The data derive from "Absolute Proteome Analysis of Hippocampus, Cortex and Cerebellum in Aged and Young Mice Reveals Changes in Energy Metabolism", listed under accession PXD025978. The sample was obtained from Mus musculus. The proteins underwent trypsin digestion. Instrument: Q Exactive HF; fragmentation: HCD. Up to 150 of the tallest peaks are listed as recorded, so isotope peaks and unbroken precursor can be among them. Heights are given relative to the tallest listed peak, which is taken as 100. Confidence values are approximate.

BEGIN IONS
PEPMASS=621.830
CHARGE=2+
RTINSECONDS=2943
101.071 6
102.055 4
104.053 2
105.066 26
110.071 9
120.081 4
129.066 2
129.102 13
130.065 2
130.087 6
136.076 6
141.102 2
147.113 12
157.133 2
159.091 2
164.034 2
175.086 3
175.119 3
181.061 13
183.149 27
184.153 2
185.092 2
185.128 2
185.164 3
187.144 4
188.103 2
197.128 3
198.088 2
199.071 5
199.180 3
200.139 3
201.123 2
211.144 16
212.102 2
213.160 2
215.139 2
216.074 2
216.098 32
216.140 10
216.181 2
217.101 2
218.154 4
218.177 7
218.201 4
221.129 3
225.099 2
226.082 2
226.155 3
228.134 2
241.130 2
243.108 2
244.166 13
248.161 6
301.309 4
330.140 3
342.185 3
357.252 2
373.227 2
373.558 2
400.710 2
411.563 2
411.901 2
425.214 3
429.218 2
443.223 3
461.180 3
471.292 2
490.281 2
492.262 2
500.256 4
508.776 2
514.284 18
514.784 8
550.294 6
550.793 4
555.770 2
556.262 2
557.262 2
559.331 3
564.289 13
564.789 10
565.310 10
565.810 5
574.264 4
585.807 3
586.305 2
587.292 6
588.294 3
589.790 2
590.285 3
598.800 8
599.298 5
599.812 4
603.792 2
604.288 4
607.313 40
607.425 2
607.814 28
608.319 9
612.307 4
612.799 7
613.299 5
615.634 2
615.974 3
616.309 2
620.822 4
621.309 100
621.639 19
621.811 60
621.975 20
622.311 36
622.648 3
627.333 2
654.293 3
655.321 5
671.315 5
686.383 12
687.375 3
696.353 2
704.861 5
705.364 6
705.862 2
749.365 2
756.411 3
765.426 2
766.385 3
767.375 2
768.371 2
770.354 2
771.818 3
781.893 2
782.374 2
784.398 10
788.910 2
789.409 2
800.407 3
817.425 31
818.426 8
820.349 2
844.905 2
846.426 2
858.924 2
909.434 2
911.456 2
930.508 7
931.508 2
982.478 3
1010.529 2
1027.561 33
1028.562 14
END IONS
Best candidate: SQPIMSQNLPK
P(correct): 0.99
Alternatives: n/a
Chemical formula: C53H91N15O17S
Matched intensity: 25%
Bond coverage: 8 of 10
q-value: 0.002
Observed mass: 1241.645 Da
Peptide ends: one end was not made by the enzyme
Peak assignments: 147.11 = y1, 244.17 = y2, 357.25 = y3, 471.29 = y4, 686.38 = y6, 817.43 = y7, 930.51 = y8, 1027.56 = y9, 514.28 = y9^2, 216.10 = b2, 129.10 = y1-H2O, 130.09 = y1-NH3, 226.16 = y2-H2O, 1010.53 = y9-NH3, 198.09 = b2-H2O, 199.07 = b2-NH3, 188.10 = a2, 330.14 = internal-SQN, 342.19 = internal-PIM, 429.22 = internal-PIMS, 443.22 = internal-SQNL, 461.18 = internal-MSQN, 671.32 = internal-PIMSQN, 101.07 = imm. Q, 104.05 = imm. M, 217.10 = b2 13C, 514.78 = y9^2 13C, 818.43 = y7 13C, 931.51 = y8 13C, 1028.56 = y9 13C